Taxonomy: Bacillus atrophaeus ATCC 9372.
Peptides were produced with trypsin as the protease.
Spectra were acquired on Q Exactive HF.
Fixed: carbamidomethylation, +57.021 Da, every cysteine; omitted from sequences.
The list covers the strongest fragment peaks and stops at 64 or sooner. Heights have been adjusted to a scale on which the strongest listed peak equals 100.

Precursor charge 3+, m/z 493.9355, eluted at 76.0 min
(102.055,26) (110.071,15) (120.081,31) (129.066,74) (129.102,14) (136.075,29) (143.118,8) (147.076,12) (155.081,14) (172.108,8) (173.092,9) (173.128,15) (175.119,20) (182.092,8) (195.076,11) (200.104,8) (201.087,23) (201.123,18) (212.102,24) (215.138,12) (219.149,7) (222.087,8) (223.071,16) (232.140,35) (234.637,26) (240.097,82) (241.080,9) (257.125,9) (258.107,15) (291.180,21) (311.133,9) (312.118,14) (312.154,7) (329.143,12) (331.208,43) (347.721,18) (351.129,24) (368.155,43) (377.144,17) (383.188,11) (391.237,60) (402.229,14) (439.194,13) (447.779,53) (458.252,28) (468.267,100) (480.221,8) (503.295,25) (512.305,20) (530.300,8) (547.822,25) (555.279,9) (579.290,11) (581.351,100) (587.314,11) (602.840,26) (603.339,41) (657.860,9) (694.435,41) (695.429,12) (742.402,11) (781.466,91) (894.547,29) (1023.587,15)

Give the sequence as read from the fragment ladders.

Precursor m/z = 493.9355, charge = 3+, neutral mass = 1478.785 Da.

y series from the C-terminal end, starting value H2O + H+ (19.018):
y1 175.119: +156.101 = R
y2 232.140: +57.021 = G
y3 331.208: +99.068 = V
y4 468.267: +137.059 = H
y5 581.351: +113.084 = L/I
y6 694.435: +113.084 = L/I
y7 781.466: +87.031 = S
y8 894.547: +113.081 = L/I
y9 1023.587: +129.040 = E
Gap from the last y ion to MH+: 456.20 = a gap, not read here

Partial sequence: <gap 456.20>ELSLLHVGR. L = Leu or Ile.

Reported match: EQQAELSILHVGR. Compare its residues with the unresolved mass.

- EQQA: calculated 456.197, observed 456.20
Total: 1478.784 Da calculated, 1478.785 Da from the precursor.

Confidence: 99%
What each peak is: a1 (102.055); H immonium (110.071); internal QA-CO (172.108); internal AE-CO (173.092); internal LS-CO (173.128); y1 (175.119); internal QA (200.104); internal AE (201.087); internal LS (201.123); y2 (232.140); y4²⁺ (234.637); b2-H2O (240.097); b2-NH3 (241.080); internal QQ (257.125); b2 (258.107); y5²⁺ (291.180); internal QAE-H2O (311.133); internal QAE (329.143); y3 (331.208); y6²⁺ (347.721); b3-H2O (368.155); y7²⁺ (391.237); b4-H2O (439.194); y8²⁺ (447.779); y4 (468.267); y9-H2O²⁺ (503.295); y9²⁺ (512.305); y10²⁺ (547.822); y5 (581.351); y11-H2O²⁺ (602.840); y11-NH3²⁺ (603.339); y6 (694.435); y7 (781.466); y8 (894.547); y9 (1023.587)